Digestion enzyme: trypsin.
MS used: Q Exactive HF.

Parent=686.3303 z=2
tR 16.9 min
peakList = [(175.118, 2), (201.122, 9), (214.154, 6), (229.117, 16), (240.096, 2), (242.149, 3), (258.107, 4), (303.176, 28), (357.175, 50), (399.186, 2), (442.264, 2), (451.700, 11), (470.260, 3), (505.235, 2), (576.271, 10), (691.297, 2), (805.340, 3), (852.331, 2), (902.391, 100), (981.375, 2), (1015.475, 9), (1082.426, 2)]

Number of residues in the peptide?
The peptide has 12 residues.

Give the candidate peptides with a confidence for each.
VEQLPNDASDQR
Chance of being right: 0.99
Alternatives: none

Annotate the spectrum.
902.391 y8+
357.175 b3+
303.176 y2+
229.117 b2+
451.700 y8++
576.271 y5+
201.122 a2+
1015.475 y9+
214.154 internal QL-CO
258.107 internal EQ
470.260 b4+
805.340 y7+
242.149 internal QL
240.096 internal EQ-H2O
175.118 y1+
691.297 y6+
505.235 y4+
442.264 a4+

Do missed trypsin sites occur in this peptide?
No missed cleavages.